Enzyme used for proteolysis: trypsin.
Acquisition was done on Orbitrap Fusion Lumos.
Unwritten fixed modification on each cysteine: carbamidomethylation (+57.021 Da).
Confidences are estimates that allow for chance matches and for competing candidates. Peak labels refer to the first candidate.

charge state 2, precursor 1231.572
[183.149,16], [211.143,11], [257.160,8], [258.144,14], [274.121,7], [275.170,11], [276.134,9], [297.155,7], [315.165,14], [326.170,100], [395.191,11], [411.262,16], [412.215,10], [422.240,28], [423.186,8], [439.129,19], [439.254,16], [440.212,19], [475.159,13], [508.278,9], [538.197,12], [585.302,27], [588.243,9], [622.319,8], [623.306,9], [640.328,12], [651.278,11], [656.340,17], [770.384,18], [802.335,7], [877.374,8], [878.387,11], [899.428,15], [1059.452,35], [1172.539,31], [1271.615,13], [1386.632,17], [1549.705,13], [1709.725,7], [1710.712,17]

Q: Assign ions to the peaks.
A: y2 at 275.17, y3 at 422.24, y4 at 585.30, y5 at 656.34, y6 at 770.38, y7 at 899.43, y8 at 1059.45, y9 at 1172.54, y10 at 1271.62, y11 at 1386.63, y12 at 1549.71, y13 at 1709.73, b3 at 315.17, b4 at 412.22, b6 at 640.33, y2-H2O at 257.16, y2-NH3 at 258.14, b3-H2O at 297.16, b4-NH3 at 395.19, b5-NH3 at 508.28, b6-H2O at 622.32, b6-NH3 at 623.31, int(PL-CO) at 183.15, int(PL) at 211.14, int(IC) at 274.12, int(FQ) at 276.13, int(PLD) at 326.17, int(CYD) at 439.13, int(PLDI) at 439.25, int(NPLD) at 440.21, int(CENA) at 475.16, int(CYDV) at 538.20

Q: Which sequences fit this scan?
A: LSNPLDICYDVLCENAYFQK (99%)

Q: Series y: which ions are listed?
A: y2, y3, y4, y5, y6, y7, y8, y9, y10, y11, y12 and y13.

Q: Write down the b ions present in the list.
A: b3, b4 and b6.

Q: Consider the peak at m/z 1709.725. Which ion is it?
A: Ion y13 is the peak at m/z 1709.725: the last 13 residues (CYDVLCENAYFQK), charge 1+.